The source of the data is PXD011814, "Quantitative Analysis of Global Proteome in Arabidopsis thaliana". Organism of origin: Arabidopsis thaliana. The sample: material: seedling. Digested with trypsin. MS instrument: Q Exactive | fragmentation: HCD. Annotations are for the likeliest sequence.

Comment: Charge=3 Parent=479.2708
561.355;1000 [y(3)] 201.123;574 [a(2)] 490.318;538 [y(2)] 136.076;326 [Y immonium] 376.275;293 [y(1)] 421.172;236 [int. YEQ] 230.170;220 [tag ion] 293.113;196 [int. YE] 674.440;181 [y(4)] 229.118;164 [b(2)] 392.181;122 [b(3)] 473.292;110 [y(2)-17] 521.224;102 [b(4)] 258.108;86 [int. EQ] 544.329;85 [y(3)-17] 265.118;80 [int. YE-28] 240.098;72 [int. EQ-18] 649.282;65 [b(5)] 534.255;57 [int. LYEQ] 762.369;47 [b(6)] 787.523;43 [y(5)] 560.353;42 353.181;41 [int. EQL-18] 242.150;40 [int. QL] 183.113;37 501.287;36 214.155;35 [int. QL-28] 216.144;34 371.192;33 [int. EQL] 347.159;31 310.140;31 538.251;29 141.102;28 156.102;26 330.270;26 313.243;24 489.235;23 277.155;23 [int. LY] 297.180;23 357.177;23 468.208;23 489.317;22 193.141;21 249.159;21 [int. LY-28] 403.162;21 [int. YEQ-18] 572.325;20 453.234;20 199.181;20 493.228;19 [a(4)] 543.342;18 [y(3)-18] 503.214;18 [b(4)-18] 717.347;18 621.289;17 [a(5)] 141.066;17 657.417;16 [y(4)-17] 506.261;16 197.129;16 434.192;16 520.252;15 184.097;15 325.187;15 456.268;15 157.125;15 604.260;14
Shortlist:
- DLYEQLIANK[+229.1629]: 99%
Mods: a TMT 6/10/11-plex tag on K10; Calculated monoisotopic mass: 1434.7921 Da; Precursor error: -1.1 ppm; Matched intensity: 87%; Cleavages seen: 8 of 9; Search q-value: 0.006; Observed mass: 1434.791 Da